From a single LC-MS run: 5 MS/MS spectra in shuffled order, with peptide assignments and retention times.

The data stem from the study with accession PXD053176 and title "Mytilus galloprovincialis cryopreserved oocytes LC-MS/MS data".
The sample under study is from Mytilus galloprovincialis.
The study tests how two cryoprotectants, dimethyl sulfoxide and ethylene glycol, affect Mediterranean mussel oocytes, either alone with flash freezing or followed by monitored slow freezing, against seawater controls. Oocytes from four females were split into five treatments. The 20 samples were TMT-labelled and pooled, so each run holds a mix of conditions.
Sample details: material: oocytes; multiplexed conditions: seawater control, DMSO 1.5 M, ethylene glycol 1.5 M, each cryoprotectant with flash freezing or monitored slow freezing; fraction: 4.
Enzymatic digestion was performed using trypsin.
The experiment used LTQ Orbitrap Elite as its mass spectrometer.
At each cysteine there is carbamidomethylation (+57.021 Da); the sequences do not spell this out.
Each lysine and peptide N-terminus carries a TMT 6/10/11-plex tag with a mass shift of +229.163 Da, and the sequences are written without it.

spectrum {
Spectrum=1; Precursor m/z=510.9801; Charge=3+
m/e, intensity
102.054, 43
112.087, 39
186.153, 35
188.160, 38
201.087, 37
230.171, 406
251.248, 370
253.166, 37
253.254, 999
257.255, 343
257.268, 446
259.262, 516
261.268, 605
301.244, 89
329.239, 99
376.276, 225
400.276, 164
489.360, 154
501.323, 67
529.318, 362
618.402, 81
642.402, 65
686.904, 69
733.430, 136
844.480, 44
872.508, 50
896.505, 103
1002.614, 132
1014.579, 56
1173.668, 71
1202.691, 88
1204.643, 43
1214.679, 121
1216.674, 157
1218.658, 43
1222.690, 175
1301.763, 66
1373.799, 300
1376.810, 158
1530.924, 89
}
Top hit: VAELRDELK (very strong, 99%)
Fragment ions: 102.054 (imm(E)), 112.087 (imm(R-NH3)), 230.171 (cleaved tag), 301.244 (a1), 329.239 (b1), 376.276 (y1), 400.276 (b2), 489.360 (y2), 501.323 (a3), 529.318 (b3), 618.402 (y3), 642.402 (b4), 733.430 (y4), 872.508 (y5-NH3), 896.505 (b6-NH3), 1002.614 (y6), 1202.691 (y8), 1530.924 (prec)
Retention time: 98.7 min

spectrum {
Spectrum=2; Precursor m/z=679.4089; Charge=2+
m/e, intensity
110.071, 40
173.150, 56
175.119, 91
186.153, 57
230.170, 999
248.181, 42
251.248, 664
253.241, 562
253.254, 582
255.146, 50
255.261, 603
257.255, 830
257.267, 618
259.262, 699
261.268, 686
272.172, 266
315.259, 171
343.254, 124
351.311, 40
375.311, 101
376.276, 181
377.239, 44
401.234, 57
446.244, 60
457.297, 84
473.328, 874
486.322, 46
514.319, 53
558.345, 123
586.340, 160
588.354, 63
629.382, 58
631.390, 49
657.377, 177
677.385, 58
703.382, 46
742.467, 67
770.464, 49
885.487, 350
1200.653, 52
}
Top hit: INEAIDPK (very strong, 99%)
Fragment ions: 230.170 (cleaved tag), 315.259 (a1), 343.254 (b1), 376.276 (y1), 457.297 (b2), 473.328 (y2), 558.345 (a3), 586.340 (b3), 588.354 (y3), 629.382 (a4), 657.377 (b4), 742.467 (a5), 770.464 (b5), 885.487 (b6)
Retention time: 96.9 min

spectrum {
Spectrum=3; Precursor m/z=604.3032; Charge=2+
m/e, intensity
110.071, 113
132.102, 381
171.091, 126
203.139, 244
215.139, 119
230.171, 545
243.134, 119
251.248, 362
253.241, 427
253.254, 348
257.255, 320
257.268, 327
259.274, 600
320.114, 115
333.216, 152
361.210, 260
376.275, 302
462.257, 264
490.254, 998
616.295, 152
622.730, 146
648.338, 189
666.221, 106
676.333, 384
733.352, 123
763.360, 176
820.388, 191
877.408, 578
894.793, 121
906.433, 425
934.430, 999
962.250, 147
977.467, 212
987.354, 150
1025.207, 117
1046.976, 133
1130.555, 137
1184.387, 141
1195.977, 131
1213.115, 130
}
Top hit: MEWSGGGAAL (very strong, 99%)
Fragment ions: 132.102 (y1), 203.139 (y2), 230.171 (cleaved tag), 333.216 (a1), 361.210 (b1), 462.257 (a2), 490.254 (b2), 648.338 (a3), 676.333 (b3), 763.360 (b4), 820.388 (b5), 877.408 (b6), 906.433 (a7), 934.430 (b7)
Retention time: 139.9 min

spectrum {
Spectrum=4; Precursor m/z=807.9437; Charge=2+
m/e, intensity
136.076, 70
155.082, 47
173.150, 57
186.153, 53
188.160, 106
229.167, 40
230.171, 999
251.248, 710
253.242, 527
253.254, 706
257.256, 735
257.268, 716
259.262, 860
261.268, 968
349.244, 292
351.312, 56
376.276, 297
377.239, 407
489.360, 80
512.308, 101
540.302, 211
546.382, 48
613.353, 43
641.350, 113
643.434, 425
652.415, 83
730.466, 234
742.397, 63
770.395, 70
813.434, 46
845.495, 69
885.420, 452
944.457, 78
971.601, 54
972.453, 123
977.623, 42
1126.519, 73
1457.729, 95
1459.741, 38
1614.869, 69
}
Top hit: FYTEDSPGIK (very strong, 99%)
Fragment ions: 136.076 (imm(Y)), 230.171 (cleaved tag), 349.244 (a1), 376.276 (y1), 377.239 (b1), 489.360 (y2), 512.308 (a2), 540.302 (b2), 546.382 (y3), 613.353 (a3), 641.350 (b3), 643.434 (y4), 730.466 (y5), 742.397 (a4), 770.395 (b4), 845.495 (y6), 885.420 (b5), 944.457 (a6), 972.453 (b6), 1126.519 (b8), 1614.869 (prec)
Retention time: 111.1 min

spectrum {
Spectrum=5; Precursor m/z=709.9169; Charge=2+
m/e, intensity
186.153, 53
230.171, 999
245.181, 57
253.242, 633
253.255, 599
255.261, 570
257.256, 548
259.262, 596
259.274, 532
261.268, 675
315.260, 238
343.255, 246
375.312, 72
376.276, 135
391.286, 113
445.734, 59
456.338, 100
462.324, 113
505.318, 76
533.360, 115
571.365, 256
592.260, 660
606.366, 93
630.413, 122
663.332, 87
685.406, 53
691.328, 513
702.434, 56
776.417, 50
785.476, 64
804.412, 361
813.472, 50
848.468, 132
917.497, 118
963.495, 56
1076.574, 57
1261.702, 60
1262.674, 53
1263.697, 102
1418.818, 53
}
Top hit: LLDNQTEK (very strong, 99%)
Fragment ions: 230.171 (cleaved tag), 315.260 (a1), 343.255 (b1), 376.276 (y1), 456.338 (b2), 505.318 (y2), 571.365 (b3), 606.366 (y3), 685.406 (b4), 785.476 (a5), 813.472 (b5), 848.468 (y5), 963.495 (y6), 1076.574 (y7), 1418.818 (prec)
Retention time: 89.8 min